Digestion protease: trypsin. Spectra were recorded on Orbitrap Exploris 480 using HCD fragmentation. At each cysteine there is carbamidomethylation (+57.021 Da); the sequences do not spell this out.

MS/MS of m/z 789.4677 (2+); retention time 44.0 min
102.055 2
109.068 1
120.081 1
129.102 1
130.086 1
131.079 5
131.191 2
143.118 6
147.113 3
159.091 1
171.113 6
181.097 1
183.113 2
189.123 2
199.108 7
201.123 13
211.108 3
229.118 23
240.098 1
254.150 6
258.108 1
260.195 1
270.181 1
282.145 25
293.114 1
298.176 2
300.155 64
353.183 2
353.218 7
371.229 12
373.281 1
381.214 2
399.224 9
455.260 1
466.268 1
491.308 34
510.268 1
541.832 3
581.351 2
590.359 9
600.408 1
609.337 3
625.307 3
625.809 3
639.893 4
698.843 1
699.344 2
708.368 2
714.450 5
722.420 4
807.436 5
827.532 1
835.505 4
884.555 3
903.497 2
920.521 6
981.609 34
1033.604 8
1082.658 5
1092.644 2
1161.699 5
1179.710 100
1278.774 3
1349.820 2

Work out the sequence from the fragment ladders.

In neutral form, the 2+ precursor at m/z 789.4677 has a mass of 1576.921 Da.

Take water plus a proton (19.018) as the start and read the y series from the C-terminus:
y1 147.113: +128.095 = K
y2 260.195: +113.082 = L/I
y3 373.281: +113.086 = L/I
y5 600.408: +227.127 = perhaps A + R, or L/I + N, or Q + V (order unknown)
y6 714.450: +114.042 = N
y7 827.532: +113.082 = L/I
y8 884.555: +57.023 = G
y9 981.609: +97.054 = P
y10 1082.658: +101.049 = T
y11 1179.710: +97.052 = P
y12 1278.774: +99.064 = V
y13 1349.820: +71.046 = A
From the final y ion to the full peptide (MH+): 228.11 = perhaps D + L/I, or E + V, or M + P (order unknown)

Take a proton (1.007) as the start and read the b series from the N-terminus:
b2 229.118: +228.111 = perhaps D + L/I, or E + V, or M + P (order unknown)
b3 300.155: +71.037 = A
b4 399.224: +99.069 = V

The steps fix <228.111>AVPTPGLN<227.127>LLK, where a mass stands for residues that they leave open. Read L as L or I.

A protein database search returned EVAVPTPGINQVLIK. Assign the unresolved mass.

EV weighs 228.111, for the gap of 228.111.
QV weighs 227.127, for the gap of 227.127.
Peptide mass: 1576.919 Da (calculated).

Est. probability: 99%
Explained peaks:
102.06	a1
129.10	y1-H2O
130.09	y1-NH3
143.12	int(VA-CO)
147.11	y1
171.11	int(VA)
181.10	int(PT-H2O)
199.11	int(PT)
201.12	a2
211.11	b2-H2O
229.12	b2
260.20	y2
270.18	int(VAV)
282.15	b3-H2O
298.18	int(VPT)
300.16	b3
353.18	int(PTPG)
371.23	a4
373.28	y3
381.21	b4-H2O
399.22	b4
455.26	int(INQV)
466.27	int(PTPGI)
491.31	y9++
510.27	int(PGINQ)
541.83	y10++
581.35	y11-H2O++
590.36	y11++
600.41	y5
609.34	int(PGINQV)
639.89	y12++
714.45	y6
827.53	y7
884.56	y8
981.61	y9
1082.66	y10
1161.70	y11-H2O
1179.71	y11
1278.77	y12
1349.82	y13